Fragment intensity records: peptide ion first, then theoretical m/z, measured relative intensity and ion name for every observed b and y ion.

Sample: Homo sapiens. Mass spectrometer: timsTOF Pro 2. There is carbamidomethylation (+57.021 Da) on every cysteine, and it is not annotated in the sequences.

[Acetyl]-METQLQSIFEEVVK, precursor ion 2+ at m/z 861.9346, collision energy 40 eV
303.101[81] (b2)
345.250[33] (y3)
404.149[100] (b3)
474.292[47] (y4)
532.207[56] (b4)
603.335[60] (y5)
645.291[20] (b5)
750.403[84] (y6)
863.487[52] (y7)
950.519[46] (y8)
973.466[33] (b8)
1078.578[43] (y9)
1120.534[65] (b9)
1191.662[71] (y10)
1319.721[35] (y11)
1378.620[22] (b11)
1420.768[7] (y12)

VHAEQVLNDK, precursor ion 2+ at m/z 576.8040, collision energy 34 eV
237.135[35] (b2)
308.172[60] (b3)
376.183[100] (y3)
489.267[46] (y4)
565.273[34] (b5)
588.335[24] (y5)
664.341[33] (b6)
716.394[37] (y6)
777.425[31] (b7)
845.436[27] (y7)
916.473[30] (y8)
1053.532[40] (y9)

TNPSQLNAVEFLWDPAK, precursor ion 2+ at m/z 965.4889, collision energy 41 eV
315.203[100] (y3)
400.183[41] (b4)
430.230[32] (y4)
528.241[36] (b5)
616.309[57] (y5)
641.325[49] (b6)
729.393[42] (y6)
755.368[34] (b7)
826.405[49] (b8)
925.474[56] (b9)
1005.504[46] (y8)
1054.516[23] (b10)
1104.572[32] (y9)
1175.609[42] (y10)
1201.585[32] (b11)
1289.652[32] (y11)
1402.737[30] (y12)
1500.748[28] (b13)
1530.795[48] (y13)

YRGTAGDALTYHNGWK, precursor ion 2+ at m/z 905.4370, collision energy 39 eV
478.241[100] (b4)
549.278[78] (b5)
905.426[96] (y7)
905.448[86] (b9)
1018.510[83] (y8)
1089.548[99] (y9)
1261.596[95] (y11)
1306.617[57] (b12)

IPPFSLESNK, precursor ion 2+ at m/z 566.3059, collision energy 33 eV
477.230[44] (y4)
677.346[37] (y6)
824.415[36] (y7)
921.468[100] (y8)
1018.520[36] (y9)

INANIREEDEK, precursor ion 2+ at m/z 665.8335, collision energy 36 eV
228.134[76] (b2)
276.155[81] (y2)
299.171[100] (b3)
391.182[64] (y3)
520.225[80] (y4)
682.399[71] (b6)
805.369[54] (y6)
811.442[33] (b7)
918.453[41] (y7)
1032.496[45] (y8)
1055.512[52] (b9)
1103.533[26] (y9)
1217.576[9] (y10)